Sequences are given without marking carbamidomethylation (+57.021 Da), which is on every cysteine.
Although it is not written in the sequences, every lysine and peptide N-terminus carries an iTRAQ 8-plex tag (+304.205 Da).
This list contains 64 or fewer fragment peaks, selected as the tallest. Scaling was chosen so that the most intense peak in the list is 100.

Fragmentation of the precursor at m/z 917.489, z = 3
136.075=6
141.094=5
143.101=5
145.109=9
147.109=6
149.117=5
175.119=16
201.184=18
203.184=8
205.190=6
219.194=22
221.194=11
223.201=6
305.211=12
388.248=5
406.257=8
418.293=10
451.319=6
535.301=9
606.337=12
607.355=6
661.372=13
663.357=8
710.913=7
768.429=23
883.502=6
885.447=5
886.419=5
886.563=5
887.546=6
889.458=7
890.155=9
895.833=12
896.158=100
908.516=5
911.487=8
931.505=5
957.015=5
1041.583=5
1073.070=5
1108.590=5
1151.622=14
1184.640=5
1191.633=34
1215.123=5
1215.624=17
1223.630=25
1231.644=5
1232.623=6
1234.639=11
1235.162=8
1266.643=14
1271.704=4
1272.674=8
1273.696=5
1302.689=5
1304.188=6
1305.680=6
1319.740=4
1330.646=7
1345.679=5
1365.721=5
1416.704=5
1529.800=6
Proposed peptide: TEAGPEKVDGQM(+15.99)YLTALFR
How sure: 0.99
Other contenders: nothing close
Modifications: oxidation on M12
Formula: C108[13C]14H196N30[15N]2O37S
Theoretical neutral mass: 2749.4570 Da
Intensity explained: 49%
Protein match: Phosphoinositide phospholipase C (PHATRDRAFT_49771, B7GBU7)
Organism: Phaeodactylum tricornutum
Observed mass: 2749.445 Da
What each peak is: 175.119 = y_1, 607.355 = y_5, 883.502 = y_7, 1215.624 = y_10, 1330.646 = y_11, 931.505 = y_13²⁺, 1073.070 = y_16²⁺, 1108.590 = y_17²⁺, 406.257 = b_1, 535.301 = b_2, 606.337 = b_3, 663.357 = b_4, 889.458 = b_6, 661.372 = b_7²⁺, 710.913 = b_8²⁺, 768.429 = b_9²⁺, 1215.123 = b_17²⁺, 1151.622 = y_10-CH4SO, 1266.643 = y_11-CH4SO, 1365.721 = y_12-CH4SO, 896.158 = p-CH4SO³⁺, 911.487 = p-H2O³⁺, 136.075 = imm Y, 305.211 = intact tag

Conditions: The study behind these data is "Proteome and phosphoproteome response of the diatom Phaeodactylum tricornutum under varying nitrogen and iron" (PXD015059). Sample: Phaeodactylum tricornutum. Sample conditions: material: cells. The proteins were cleaved with trypsin. Source instrument: LTQ Orbitrap Velos.